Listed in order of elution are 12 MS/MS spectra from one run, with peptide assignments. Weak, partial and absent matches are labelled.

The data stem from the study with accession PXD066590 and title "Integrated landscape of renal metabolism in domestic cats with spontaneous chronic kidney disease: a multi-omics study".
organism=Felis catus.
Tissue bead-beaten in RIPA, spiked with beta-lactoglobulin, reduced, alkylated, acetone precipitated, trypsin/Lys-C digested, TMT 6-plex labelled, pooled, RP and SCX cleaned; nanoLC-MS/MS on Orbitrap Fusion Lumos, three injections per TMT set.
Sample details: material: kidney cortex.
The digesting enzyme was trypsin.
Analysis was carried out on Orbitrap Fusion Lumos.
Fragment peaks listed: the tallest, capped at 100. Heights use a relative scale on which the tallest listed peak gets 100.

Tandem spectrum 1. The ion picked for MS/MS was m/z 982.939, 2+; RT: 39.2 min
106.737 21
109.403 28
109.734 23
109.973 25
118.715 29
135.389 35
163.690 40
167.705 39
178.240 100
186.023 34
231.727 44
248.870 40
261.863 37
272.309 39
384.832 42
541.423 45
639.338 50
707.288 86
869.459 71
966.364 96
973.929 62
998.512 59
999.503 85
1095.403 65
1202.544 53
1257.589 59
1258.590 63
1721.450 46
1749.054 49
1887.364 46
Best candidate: (+229.16)-DC(+57.02)SDGSDEPVLC(+57.02)PQR selected as M+1, probability 0.60
Ions assigned: 869.459 -> y7, 998.512 -> y8, 1257.589 -> y11, 707.288 -> b4, 966.364 -> b7, 1095.403 -> b8, 973.929 -> prec-NH3^2, 1258.590 -> y11 13C

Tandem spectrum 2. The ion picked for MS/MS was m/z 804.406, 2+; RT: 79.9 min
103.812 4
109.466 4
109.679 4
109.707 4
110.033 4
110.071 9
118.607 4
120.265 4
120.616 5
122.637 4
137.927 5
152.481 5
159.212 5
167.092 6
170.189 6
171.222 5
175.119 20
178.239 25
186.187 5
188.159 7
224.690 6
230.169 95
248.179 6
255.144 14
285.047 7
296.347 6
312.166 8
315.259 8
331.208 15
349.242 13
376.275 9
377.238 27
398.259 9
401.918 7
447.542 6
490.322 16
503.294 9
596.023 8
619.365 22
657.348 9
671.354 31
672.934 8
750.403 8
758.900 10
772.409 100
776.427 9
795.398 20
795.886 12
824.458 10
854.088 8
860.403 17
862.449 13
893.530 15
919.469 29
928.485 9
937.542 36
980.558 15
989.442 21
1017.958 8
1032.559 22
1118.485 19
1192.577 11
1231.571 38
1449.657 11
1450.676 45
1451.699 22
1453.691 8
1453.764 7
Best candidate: (+229.16)-FLEENGIC(+57.02)SGPR, probability 0.99
Calculated monoisotopic mass: 1606.7976 Da | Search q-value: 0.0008
Ions assigned: 175.119 -> y1, 860.403 -> y8, 989.442 -> y9, 1118.485 -> y10, 1231.571 -> y11, 377.238 -> b1, 490.322 -> b2, 619.365 -> b3, 862.449 -> b5, 919.469 -> b6, 1032.559 -> b7, 1192.577 -> b8, 255.144 -> y2-NH3, 312.166 -> y3-NH3, 349.242 -> a1, 795.398 -> prec-H2O^2, 795.886 -> prec-NH3^2, 230.169 -> cleaved tag

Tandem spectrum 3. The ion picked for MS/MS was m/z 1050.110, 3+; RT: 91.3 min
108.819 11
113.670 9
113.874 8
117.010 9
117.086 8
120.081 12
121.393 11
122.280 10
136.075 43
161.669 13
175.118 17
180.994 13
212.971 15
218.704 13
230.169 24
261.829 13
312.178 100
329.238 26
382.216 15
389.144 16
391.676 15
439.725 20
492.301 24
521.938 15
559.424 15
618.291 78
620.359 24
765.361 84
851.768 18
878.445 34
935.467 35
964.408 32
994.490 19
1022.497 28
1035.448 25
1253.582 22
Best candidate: (+229.16)-GSEDFLGSSSGYSSEDDYAGYSETDHR selected as M+1, probability 0.90
Calculated monoisotopic mass: 3146.3064 Da | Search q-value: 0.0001
Ions assigned: 175.118 -> y1, 312.178 -> y2, 964.408 -> y8, 1035.448 -> y9, 618.291 -> b4, 765.361 -> b5, 878.445 -> b6, 935.467 -> b7, 1022.497 -> b8, 1253.582 -> b11, 120.081 -> immonium F, 136.075 -> immonium Y, 230.169 -> cleaved tag

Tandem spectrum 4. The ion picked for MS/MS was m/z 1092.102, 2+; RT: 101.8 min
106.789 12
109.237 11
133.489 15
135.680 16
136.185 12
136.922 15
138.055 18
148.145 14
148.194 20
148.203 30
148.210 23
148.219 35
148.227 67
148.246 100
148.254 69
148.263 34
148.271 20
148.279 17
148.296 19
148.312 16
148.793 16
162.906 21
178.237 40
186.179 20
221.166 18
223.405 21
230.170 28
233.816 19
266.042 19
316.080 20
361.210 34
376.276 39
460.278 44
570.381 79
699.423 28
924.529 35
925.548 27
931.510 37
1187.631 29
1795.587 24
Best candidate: (+229.16)-MVVSGLDGAQAPQEPPK(+229.16) selected as M+1, probability 0.99
Calculated monoisotopic mass: 2181.1869 Da | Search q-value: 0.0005
Ions assigned: 376.276 -> y1, 570.381 -> y3, 699.423 -> y4, 924.529 -> y6, 361.210 -> b1, 460.278 -> b2, 931.510 -> b7, 1187.631 -> b10, 230.170 -> cleaved tag

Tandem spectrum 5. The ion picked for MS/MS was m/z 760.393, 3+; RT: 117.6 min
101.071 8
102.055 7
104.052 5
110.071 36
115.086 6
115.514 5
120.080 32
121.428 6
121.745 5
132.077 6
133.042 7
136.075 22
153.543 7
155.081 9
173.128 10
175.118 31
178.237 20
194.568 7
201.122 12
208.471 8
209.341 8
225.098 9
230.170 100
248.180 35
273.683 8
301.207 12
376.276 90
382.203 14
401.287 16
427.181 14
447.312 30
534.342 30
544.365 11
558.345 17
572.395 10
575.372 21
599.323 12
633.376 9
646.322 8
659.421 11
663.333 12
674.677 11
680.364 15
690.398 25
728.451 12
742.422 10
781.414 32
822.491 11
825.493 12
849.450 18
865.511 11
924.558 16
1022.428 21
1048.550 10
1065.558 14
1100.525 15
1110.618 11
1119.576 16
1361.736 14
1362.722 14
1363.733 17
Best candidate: (+229.16)-GM(+15.99)FVTVGQLSC(+57.02)YDQAK(+229.16) selected as M+1, probability 0.99
Calculated monoisotopic mass: 2277.1539 Da | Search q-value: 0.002
Ions assigned: 376.276 -> y1, 447.312 -> y2, 575.372 -> y3, 690.398 -> y4, 1100.525 -> y7, 849.450 -> y13^2, 680.364 -> b4, 781.414 -> b5, 1065.558 -> b8, 558.345 -> y3-NH3, 101.071 -> immonium Q, 104.052 -> immonium M, 120.080 -> immonium F, 133.042 -> immonium C(cam), 136.075 -> immonium Y, 230.170 -> cleaved tag

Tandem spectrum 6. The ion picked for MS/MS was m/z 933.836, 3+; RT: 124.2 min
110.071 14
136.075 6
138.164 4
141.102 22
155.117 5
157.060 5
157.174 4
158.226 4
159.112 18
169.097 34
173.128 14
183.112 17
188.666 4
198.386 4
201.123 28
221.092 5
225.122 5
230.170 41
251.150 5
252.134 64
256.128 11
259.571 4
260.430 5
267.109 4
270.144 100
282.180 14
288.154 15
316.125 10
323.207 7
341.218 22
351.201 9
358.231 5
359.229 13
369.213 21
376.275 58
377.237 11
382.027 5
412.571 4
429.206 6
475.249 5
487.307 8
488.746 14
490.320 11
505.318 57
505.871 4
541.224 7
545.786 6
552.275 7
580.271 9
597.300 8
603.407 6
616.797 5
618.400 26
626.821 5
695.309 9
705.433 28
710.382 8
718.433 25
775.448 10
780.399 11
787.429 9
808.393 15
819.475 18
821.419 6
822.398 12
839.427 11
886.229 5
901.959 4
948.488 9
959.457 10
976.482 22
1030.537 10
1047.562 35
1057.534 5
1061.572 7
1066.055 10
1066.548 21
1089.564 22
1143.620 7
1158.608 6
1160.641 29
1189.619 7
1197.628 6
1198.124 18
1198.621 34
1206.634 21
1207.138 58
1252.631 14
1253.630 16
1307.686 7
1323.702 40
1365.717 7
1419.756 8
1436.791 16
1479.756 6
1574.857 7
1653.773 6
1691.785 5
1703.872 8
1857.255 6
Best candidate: (+229.16)-EQSLDSSAQEIHRLRN(+0.98)SIEK(+229.16), probability 0.40; or (+229.16)-EQSLDSSAQ(+0.98)EIHRLRNSIEK(+229.16), probability 0.25; or (+229.16)-EQ(+0.98)SLDSSAQEIHRLRNSIEK(+229.16), probability 0.05
Ions assigned (best match): 376.275 -> y1, 505.318 -> y2, 618.400 -> y3, 705.433 -> y4, 976.482 -> b7, 487.307 -> y2-H2O, 959.457 -> b7-NH3, 948.488 -> a7, 110.071 -> immonium H, 230.170 -> cleaved tag

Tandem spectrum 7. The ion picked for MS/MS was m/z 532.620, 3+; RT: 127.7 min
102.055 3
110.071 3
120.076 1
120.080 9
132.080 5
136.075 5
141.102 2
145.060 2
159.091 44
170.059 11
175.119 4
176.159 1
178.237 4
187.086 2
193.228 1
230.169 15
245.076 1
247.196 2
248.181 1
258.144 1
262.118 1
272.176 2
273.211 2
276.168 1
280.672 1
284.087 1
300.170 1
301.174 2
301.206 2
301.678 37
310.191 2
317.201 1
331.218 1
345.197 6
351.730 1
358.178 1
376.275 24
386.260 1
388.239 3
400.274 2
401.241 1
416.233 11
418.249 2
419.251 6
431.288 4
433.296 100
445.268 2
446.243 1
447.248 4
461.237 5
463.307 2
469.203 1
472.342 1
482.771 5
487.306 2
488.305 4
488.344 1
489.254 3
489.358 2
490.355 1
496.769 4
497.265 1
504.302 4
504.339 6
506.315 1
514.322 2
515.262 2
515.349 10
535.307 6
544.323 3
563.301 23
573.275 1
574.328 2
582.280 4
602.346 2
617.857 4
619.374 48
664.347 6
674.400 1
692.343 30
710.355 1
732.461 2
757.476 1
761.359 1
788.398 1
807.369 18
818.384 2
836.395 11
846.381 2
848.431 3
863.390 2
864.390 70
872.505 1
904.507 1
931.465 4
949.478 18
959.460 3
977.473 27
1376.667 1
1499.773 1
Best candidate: (+229.16)-DAFEN(+0.98)GLWGK(+229.16), probability 0.99
Calculated monoisotopic mass: 1594.8397 Da | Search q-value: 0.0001
Ions assigned: 376.275 -> y1, 433.296 -> y2, 619.374 -> y3, 310.191 -> y3^2, 732.461 -> y4, 904.507 -> y6, 345.197 -> b1, 416.233 -> b2, 563.301 -> b3, 692.343 -> b4, 807.369 -> b5, 864.390 -> b6, 977.473 -> b7, 602.346 -> y3-NH3, 301.678 -> y3-NH3^2, 846.381 -> b6-H2O, 959.460 -> b7-H2O, 317.201 -> a1, 388.239 -> a2, 535.307 -> a3, 664.347 -> a4, 836.395 -> a6, 949.478 -> a7, 245.076 -> int EN(+0.98), 272.176 -> int LW-CO, 300.170 -> int LW, 102.055 -> immonium E, 120.080 -> immonium F, 159.091 -> immonium W, 230.169 -> cleaved tag

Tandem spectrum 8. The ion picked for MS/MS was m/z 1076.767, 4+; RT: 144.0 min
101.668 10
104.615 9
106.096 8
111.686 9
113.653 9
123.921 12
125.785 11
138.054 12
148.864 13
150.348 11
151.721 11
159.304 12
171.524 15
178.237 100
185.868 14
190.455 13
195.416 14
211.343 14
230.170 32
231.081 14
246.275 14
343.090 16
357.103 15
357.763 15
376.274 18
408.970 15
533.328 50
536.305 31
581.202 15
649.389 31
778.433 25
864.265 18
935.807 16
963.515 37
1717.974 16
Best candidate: (+229.16)-GFVPTGESSYDAGDENYK(+229.16)DADEC(+57.02)LLFGQEIC(+57.02)K(+229.16) selected as M+2, probability 0.55
Ions assigned: 376.274 -> y1, 536.305 -> y2, 649.389 -> y3, 778.433 -> y4, 963.515 -> y6, 533.328 -> b3, 230.170 -> cleaved tag

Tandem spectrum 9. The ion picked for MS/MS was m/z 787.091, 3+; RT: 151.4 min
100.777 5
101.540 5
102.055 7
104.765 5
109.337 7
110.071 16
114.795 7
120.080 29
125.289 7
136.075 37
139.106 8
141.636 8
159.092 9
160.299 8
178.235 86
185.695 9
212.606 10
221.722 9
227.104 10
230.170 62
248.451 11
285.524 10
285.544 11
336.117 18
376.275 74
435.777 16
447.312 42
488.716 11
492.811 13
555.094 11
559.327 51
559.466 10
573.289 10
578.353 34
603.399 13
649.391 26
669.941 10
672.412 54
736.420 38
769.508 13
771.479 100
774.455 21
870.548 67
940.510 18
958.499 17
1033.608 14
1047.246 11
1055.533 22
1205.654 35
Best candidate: (+229.16)-TIDLVVYGDVN(+0.98)GFSAMAK(+229.16), probability 0.90
Calculated monoisotopic mass: 2358.2547 Da
Ions assigned: 376.275 -> y1, 447.312 -> y2, 578.353 -> y3, 649.391 -> y4, 736.420 -> y5, 940.510 -> y7, 1055.533 -> y8, 559.327 -> b3, 672.412 -> b4, 771.479 -> b5, 870.548 -> b6, 1033.608 -> b7, 1205.654 -> b9, 336.117 -> int YGD, 120.080 -> immonium F, 136.075 -> immonium Y, 230.170 -> cleaved tag

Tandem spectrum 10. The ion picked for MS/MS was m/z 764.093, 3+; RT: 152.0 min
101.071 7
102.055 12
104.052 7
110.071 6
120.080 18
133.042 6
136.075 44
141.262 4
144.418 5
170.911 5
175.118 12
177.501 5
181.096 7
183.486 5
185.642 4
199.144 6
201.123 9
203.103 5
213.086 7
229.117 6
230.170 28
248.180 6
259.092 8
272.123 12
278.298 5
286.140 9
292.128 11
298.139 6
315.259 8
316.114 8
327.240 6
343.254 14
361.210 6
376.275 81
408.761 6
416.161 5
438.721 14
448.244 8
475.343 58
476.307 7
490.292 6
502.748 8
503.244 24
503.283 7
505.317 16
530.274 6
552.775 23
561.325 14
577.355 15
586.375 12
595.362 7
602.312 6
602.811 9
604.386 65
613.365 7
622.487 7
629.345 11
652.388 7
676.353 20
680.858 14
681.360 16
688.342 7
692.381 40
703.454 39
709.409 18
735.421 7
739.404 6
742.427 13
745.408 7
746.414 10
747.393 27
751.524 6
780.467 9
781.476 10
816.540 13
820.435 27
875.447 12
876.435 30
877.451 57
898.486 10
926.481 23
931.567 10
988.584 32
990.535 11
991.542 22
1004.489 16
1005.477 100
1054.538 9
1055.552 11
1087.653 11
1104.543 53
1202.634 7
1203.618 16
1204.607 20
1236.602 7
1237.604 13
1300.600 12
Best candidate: (+229.16)-MSIN(+0.98)AEEVVVGDLVEVK(+229.16), probability 0.99
Calculated monoisotopic mass: 2289.2543 Da | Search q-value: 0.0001
Ions assigned: 376.275 -> y1, 475.343 -> y2, 604.386 -> y3, 703.454 -> y4, 816.540 -> y5, 931.567 -> y6, 988.584 -> y7, 1087.653 -> y8, 361.210 -> b1, 448.244 -> b2, 561.325 -> b3, 676.353 -> b4, 747.393 -> b5, 876.435 -> b6, 1005.477 -> b7, 1104.543 -> b8, 1203.618 -> b9, 586.375 -> y3-H2O, 272.123 -> int VGD, 286.140 -> int GDL, 316.114 -> int N(+0.98)AE, 102.055 -> immonium E, 104.052 -> immonium M, 230.170 -> cleaved tag

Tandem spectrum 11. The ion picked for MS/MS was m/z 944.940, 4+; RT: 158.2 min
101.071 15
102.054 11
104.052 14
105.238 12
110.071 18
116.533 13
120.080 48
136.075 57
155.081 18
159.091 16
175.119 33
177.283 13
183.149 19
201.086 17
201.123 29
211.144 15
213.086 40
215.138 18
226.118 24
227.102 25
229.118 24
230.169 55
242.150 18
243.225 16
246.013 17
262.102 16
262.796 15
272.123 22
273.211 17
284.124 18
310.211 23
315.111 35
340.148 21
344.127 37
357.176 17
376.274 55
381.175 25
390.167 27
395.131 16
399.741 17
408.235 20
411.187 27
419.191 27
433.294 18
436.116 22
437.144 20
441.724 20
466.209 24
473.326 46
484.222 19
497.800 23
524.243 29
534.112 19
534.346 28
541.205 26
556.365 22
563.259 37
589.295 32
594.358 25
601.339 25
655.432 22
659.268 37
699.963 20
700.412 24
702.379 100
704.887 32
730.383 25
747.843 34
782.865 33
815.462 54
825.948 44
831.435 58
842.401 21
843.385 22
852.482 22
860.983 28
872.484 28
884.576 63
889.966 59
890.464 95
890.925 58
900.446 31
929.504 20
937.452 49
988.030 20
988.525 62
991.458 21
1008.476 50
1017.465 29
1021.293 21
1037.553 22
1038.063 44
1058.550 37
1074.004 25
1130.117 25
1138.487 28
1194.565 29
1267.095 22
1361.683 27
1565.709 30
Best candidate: (+229.16)-AGC(+57.02)ALLGGETAEMPDMYPPGEYDLAGFAVGAMER selected as M+1, probability 0.90
Calculated monoisotopic mass: 3774.7241 Da | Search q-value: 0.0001
Ions assigned: 175.119 -> y1, 563.259 -> y5, 937.452 -> y9, 589.295 -> b4, 702.379 -> b5, 815.462 -> b6, 872.484 -> b7, 929.504 -> b8, 1058.550 -> b9, 991.458 -> y10-NH3, 273.211 -> a1, 242.150 -> int LAG, 284.124 -> int PGE, 344.127 -> int MPD, 357.176 -> int LGGE, 381.175 -> int PPGE, 659.268 -> int PPGEYD, 102.054 -> immonium E, 104.052 -> immonium M, 120.080 -> immonium F, 136.075 -> immonium Y, 230.169 -> cleaved tag

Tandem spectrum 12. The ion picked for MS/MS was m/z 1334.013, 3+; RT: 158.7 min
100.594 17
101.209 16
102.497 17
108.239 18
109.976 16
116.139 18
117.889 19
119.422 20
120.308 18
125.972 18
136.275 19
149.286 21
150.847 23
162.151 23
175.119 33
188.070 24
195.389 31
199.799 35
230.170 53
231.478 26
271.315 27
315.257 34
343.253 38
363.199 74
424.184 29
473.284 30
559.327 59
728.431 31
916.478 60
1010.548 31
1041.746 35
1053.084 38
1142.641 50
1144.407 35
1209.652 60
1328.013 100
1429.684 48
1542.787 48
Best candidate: (+229.16)-LSELEDLLPSRPEVPN(+0.98)IIGDTEEVELQEFDSTR, probability 0.80
Ions assigned: 175.119 -> y1, 363.199 -> y3, 1429.684 -> y25^2, 1542.787 -> y27^2, 343.253 -> b1, 559.327 -> b3, 916.478 -> b6, 1142.641 -> b8, 1010.548 -> b16^2, 1209.652 -> b20^2, 315.257 -> a1, 1328.013 -> prec-H2O^3, 230.170 -> cleaved tag